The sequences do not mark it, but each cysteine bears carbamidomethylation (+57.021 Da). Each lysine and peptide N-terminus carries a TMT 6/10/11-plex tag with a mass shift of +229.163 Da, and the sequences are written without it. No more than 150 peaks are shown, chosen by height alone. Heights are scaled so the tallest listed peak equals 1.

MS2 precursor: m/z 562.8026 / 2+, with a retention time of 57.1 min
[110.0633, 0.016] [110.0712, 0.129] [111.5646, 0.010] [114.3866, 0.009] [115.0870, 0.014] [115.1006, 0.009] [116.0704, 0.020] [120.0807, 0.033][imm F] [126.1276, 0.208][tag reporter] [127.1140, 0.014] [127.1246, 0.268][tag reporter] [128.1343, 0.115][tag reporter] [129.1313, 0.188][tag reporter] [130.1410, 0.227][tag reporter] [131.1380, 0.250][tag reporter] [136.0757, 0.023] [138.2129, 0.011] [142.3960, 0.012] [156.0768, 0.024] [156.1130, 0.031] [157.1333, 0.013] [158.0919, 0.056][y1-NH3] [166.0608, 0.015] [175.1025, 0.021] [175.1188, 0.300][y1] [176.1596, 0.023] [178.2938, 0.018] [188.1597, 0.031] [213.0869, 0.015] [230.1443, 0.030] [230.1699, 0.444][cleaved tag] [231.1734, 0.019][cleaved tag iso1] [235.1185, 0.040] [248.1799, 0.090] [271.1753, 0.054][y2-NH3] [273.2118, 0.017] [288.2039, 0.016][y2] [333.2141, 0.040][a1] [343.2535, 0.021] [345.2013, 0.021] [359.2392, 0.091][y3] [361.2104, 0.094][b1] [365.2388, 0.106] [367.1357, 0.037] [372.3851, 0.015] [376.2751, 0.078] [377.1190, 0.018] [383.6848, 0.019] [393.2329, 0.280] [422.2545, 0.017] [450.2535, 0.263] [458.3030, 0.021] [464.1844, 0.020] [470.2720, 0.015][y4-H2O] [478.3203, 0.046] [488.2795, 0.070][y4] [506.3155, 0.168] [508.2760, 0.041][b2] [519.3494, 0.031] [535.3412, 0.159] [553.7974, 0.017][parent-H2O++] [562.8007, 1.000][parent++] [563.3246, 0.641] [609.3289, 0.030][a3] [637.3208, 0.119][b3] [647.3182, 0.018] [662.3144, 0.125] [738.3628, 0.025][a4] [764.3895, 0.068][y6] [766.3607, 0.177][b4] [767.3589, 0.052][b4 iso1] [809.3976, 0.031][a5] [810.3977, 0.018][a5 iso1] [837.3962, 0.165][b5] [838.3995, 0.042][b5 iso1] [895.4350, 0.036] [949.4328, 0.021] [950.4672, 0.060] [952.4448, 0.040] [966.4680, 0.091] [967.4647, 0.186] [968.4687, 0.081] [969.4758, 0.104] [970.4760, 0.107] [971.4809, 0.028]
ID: MFEEALR - 0.99
Modifications: only the fixed ones | Calculated monoisotopic mass: 1123.5899 Da | Bond coverage: 6 of 6 | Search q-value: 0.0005 | Cleavage: one end was not made by the enzyme

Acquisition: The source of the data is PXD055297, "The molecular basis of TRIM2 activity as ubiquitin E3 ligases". The study covers Homo sapiens and Mus musculus. Conditions of this sample: method: TMT isobaric labelling, high pH reversed-phase fractionation, nanoLC-MS/MS DDA; fraction: fraction 11. The sample was digested using trypsin. The data were collected using HCD fragmentation.